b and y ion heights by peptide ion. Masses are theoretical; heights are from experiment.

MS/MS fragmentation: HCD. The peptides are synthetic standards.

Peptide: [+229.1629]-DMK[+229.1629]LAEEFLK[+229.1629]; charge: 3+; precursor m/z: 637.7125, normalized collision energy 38
345.197 32 b(1)
376.276 100 y(1)
417.251 17 b(3)++
473.793 37 b(4)++
476.238 10 b(2)
489.360 43 y(2)
509.312 44 b(5)++
573.833 49 b(6)++
636.428 36 y(3)
711.889 45 b(8)++
718.450 9 y(8)++
765.471 26 y(4)
768.431 19 b(9)++
783.970 38 y(9)++
894.513 17 y(5)
965.551 12 y(6)
1078.635 8 y(7)

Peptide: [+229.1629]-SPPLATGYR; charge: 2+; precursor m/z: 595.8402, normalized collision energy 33
175.119 24 y(1)
317.202 77 b(1)
389.216 8 y(7)++
395.204 3 y(3)
414.255 1 b(2)
437.743 37 y(8)++
496.251 3 y(4)
624.392 16 b(4)
680.373 3 y(6)
695.429 18 b(5)
777.425 19 y(7)
796.477 10 b(6)
853.498 18 b(7)
874.478 100 y(8)
1016.561 9 b(8)

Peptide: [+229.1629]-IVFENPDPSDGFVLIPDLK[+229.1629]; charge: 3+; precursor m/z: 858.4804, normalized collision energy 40
343.254 22 b(1)
351.223 7 y(4)++
376.276 29 y(1)
442.323 25 b(2)
489.360 54 y(2)
589.391 15 b(3)
604.387 13 y(3)
701.440 100 y(4)
718.434 31 b(4)
814.524 13 y(5)
832.477 54 b(5)
927.608 8 y(6)
929.529 4 b(6)
1044.556 73 b(7)
1228.641 2 b(9)
1343.668 4 b(10)
1400.690 8 b(11)
1547.758 2 b(12)

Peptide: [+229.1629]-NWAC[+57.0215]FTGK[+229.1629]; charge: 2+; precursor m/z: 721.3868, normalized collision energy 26
344.213 100 b(1)
376.276 29 y(1)
433.297 42 y(2)
530.292 87 b(2)
534.345 39 y(3)
601.330 84 b(3)
681.413 53 y(4)
761.360 38 b(4)
841.444 82 y(5)
908.429 34 b(5)
912.481 94 y(6)
1009.476 35 b(6)
1098.560 69 y(7)

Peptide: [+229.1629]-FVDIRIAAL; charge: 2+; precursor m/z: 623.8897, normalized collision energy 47
132.102 13 y(1)
203.139 14 y(2)
274.176 4 y(3)
377.239 50 b(1)
387.260 1 y(4)
430.763 11 b(5)++
476.307 25 b(2)
487.305 1 b(6)++
543.361 56 y(5)
591.334 100 b(3)
656.445 60 y(6)
704.418 9 b(4)
771.472 2 y(7)
870.541 2 y(8)

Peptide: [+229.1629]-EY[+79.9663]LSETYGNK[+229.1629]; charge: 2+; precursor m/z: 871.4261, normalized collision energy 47
359.213 100 b(1)
376.276 35 y(1)
490.319 9 y(2)
547.340 21 y(3)
602.242 43 b(2)
710.403 11 y(4)
715.327 11 b(3)
802.359 6 b(4)
811.451 5 y(5)
931.401 5 b(5)

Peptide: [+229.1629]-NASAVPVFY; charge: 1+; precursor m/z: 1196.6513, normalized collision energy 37
329.150 5 y(2)
344.213 16 b(1)
415.250 17 b(2)
502.282 67 b(3)
525.271 1 y(4)
573.319 100 b(4)
672.388 34 b(5)
769.441 2 b(6)
868.509 2 b(7)

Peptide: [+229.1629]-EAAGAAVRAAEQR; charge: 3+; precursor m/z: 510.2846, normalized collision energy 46
175.119 100 y(1)
252.132 1 y(4)++
303.178 57 y(2)
359.213 36 b(1)
365.701 5 y(6)++
415.236 3 y(7)++
430.250 41 b(2)
432.220 9 y(3)
450.754 3 y(8)++
478.280 19 b(8)++
501.287 28 b(3)
503.257 24 y(4)
513.798 5 b(9)++
514.783 5 y(10)++
549.317 12 b(10)++
550.302 8 y(11)++
558.308 87 b(4)
574.294 60 y(5)
585.821 29 y(12)++
613.838 21 b(11)++
629.346 82 b(5)
677.867 6 b(12)++
700.383 56 b(6)
799.451 7 b(7)
1170.634 2 y(12)

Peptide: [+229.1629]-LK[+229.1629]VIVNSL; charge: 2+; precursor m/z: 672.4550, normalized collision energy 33
132.102 1 y(1)
219.134 9 y(2)
333.177 6 y(3)
343.254 8 b(1)
432.245 2 y(4)
456.836 93 b(4)++
506.370 90 b(5)++
563.392 100 b(6)++
606.908 68 b(7)++
700.512 5 b(2)
799.581 7 b(3)
912.665 10 b(4)
1001.656 4 y(7)
1011.733 8 b(5)
1125.776 3 b(6)

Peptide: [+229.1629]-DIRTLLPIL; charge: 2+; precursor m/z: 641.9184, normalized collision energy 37
132.102 4 y(1)
245.186 9 y(2)
342.239 30 y(3)
345.197 27 b(1)
358.219 13 b(4)++
414.761 36 b(5)++
455.323 2 y(4)
458.281 5 b(2)
471.303 59 b(6)++
519.829 100 b(7)++
576.371 43 b(8)++
715.430 3 b(4)
825.556 6 y(7)
828.514 12 b(5)
938.640 35 y(8)
941.598 27 b(6)

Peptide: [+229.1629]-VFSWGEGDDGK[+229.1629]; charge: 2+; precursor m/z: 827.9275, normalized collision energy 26
329.239 53 b(1)
376.276 7 y(1)
433.297 100 y(2)
476.307 28 b(2)
546.762 3 y(8)++
548.324 38 y(3)
563.339 25 b(3)
663.351 5 y(4)
663.812 2 y(10)++
720.373 26 y(5)
749.418 20 b(4)
806.440 9 b(5)
849.415 8 y(6)
906.437 39 y(7)
935.482 21 b(6)
992.504 3 b(7)
1092.516 19 y(8)
1107.531 28 b(8)
1179.548 25 y(9)
1222.558 62 b(9)
1279.579 3 b(10)
1326.616 44 y(10)